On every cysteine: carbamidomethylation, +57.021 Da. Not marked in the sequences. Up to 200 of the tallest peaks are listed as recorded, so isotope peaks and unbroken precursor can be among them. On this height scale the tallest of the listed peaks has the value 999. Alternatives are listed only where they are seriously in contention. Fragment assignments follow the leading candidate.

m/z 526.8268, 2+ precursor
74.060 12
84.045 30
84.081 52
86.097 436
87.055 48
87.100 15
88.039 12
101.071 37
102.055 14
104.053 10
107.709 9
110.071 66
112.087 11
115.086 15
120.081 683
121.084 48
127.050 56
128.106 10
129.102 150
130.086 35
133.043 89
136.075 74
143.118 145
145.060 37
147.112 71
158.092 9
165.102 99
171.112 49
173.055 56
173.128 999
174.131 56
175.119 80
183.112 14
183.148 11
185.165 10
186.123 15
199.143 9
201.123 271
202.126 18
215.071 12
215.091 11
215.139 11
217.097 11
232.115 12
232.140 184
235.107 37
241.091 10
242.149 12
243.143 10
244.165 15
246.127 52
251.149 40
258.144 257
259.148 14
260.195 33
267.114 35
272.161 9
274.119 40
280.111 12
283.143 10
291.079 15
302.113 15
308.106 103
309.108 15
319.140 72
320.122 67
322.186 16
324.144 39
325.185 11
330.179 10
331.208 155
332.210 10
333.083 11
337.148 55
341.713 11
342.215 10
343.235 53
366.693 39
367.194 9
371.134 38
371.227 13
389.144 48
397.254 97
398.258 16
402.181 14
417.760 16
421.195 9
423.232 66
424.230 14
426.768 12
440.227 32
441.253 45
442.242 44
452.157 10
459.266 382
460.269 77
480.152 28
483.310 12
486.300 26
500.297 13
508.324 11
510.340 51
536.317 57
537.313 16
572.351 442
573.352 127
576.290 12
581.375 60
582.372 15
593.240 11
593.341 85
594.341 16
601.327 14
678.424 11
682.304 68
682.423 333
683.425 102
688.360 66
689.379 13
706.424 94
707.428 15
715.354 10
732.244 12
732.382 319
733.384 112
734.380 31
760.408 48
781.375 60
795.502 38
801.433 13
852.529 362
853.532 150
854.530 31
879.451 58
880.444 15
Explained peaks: 74.060 [T immonium]; 84.081 [K-NH3 immonium]; 86.097 [L/I immonium]; 87.100 [L/I immonium iso1]; 110.071 [H immonium]; 129.102 [y1-H2O]; 130.086 [y1-NH3]; 147.112 [y1]; 173.128 [a2]; 174.131 [a2 iso1]; 183.112 [b2-H2O]; 201.123 [b2]; 202.126 [b2 iso1]; 258.144 [b3]; 259.148 [b3 iso1]; 260.195 [y2]; 272.161 [int. GIT]; 322.186 [int. ALH]; 341.713 [y6++]; 343.235 [a4]; 371.227 [b4]; 397.254 [y3]; 398.258 [y3 iso1]; 417.760 [y8-H2O++]; 423.232 [int. TALH]; 426.768 [y8++]; 483.310 [y9++]; 510.340 [y4]; 581.375 [y5]; 582.372 [y5 iso1]; 682.423 [y6]; 683.425 [y6 iso1]; 795.502 [y7]; 852.529 [y8]; 853.532 [y8 iso1]; 854.530 [y8 iso2]
Top candidate: SLGITALHIK
Estimated probability: 0.99
Alternatives: none found
Elemental formula: C48H85N13O13
Explained intensity: 43%
Bond coverage: 9 of 9
Source protein: 40S ribosomal protein S14 (100118332, A0A7M7G7M3)
Residues: 87-96
Protein's organism: Nasonia vitripennis
Measured neutral mass: 1051.639 Da
Probably mixed in: GDFCIQVGR (2+, m/z 526.25): 173.055 [b2]; 175.119 [y1]; 232.140 [y2]; 320.122 [b3]; 331.208 [y3]; 459.266 [y4]; 480.152 [b4]; 572.351 [y5]; 593.240 [b5]; 732.382 [y6]; 879.451 [y7]

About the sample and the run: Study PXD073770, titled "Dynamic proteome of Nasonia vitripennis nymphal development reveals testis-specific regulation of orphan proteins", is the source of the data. The analysed material came from Nasonia vitripennis. The protein sample was treated with trypsin for digestion. Data were collected on Q Exactive HF.